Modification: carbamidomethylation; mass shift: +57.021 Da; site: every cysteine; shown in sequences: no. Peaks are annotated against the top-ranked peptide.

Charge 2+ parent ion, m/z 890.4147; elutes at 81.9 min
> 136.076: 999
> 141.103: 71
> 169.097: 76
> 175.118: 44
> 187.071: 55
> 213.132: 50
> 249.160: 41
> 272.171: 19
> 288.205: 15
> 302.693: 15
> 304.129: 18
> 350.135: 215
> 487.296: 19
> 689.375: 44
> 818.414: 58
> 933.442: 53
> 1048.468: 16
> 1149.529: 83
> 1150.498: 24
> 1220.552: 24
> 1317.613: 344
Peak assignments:
ion	m/z
y1 +R	175.118
y2 +L	288.205
y4 +QA	487.296
y6 +AM	689.375
y7 +E	818.414
y8 +D	933.442
y9 +D	1048.468
y10 +T	1149.529
y11 +A	1220.552
y12 +P	1317.613
b2 +AD	187.071
b3 +Y	350.135
internal PA-28	141.103
internal PA	169.097
Imm-Y	136.076
Top candidate: ADYIPATDDEAMQALR
Estimated confidence: confident
Could also be: none
Modifications: none
Formula: C75H118N20O28S
Intensity explained: 93%
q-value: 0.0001
Measured neutral mass: 1778.815 Da
Residues the ladder does not order: A1-D2, A11-M12, Q13-A14

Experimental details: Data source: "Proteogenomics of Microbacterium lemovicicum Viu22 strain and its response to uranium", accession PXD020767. The sample was sourced from Microbacterium sp. LEw-1055. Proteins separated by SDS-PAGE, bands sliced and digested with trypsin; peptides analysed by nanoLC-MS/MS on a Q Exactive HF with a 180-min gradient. The sample: strain: Viu22. The protease used was trypsin. Analysis was carried out on Q Exactive HF.